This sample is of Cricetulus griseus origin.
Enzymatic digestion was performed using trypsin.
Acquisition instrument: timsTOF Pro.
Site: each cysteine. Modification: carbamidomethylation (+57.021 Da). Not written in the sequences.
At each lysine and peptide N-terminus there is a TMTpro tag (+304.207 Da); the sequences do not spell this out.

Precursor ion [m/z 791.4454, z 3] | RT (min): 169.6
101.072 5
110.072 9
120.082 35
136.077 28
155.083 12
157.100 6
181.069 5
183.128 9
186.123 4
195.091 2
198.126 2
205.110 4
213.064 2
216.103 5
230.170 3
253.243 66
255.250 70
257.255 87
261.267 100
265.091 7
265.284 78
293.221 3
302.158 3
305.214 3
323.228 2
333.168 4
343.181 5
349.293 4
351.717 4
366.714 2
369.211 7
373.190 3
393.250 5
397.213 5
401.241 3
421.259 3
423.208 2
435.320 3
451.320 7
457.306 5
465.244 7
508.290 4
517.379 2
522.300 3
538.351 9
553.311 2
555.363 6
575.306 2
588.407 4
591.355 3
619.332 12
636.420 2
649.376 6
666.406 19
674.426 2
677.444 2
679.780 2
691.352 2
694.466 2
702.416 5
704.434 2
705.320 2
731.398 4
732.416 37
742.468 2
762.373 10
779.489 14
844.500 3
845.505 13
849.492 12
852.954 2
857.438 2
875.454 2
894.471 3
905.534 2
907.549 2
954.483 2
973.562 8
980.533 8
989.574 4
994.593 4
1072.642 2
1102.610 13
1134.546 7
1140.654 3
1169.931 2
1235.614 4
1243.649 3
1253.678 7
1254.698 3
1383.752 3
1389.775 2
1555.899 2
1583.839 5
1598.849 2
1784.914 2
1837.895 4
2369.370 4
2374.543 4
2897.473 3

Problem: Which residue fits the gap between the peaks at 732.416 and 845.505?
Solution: The spacing of 113.089 matches leucine or isoleucine (L/I), whose residue mass is 113.084.

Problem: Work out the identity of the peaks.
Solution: 732.416 is b4, 136.077 is immonium Y, 666.406 is y3, 779.489 is y4, 845.505 is b5, 1102.610 is b7, 619.332 is b3, 538.351 is y2, 973.562 is b6, 451.320 is y1, 649.376 is y3-NH3, 101.072 is immonium Q, 994.593 is y6, 305.214 is tag ion, 907.549 is y5

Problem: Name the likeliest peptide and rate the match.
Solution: ADQIIQEIYSQIQSK
Confidence: 99%
Other candidates: -

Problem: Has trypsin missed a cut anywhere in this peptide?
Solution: The peptide contains none.

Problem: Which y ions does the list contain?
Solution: y1, y2, y3, y4, y5 and y6.

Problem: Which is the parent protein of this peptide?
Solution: Transketolase (Tkt, G3GUU5), residues 267 to 281.